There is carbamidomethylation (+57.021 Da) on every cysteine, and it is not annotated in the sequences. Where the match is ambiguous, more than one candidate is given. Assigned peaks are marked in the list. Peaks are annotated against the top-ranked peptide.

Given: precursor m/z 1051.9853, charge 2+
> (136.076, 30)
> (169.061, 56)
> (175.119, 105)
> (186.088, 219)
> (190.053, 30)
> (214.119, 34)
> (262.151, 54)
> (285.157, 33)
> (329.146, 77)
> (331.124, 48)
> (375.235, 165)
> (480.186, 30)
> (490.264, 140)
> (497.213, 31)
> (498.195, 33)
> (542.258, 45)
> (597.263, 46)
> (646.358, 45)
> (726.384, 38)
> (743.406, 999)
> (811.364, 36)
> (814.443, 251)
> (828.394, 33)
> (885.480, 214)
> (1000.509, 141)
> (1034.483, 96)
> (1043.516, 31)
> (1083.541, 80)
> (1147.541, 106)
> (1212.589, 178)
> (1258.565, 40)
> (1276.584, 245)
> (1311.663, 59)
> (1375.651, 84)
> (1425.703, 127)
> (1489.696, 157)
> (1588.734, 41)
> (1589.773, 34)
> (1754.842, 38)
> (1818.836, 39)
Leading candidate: unassigned

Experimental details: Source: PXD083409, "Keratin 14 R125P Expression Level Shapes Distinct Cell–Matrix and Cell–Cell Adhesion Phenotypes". The sample was prepared from Homo sapiens. The sample: material: integrin adhesion complexes from keratinocytes; time: 72 h culture; extract: DTBP-crosslinked integrin adhesion complex isolation, in-gel trypsin digestion. enzyme=trypsin. Which instrument? Q Exactive HF.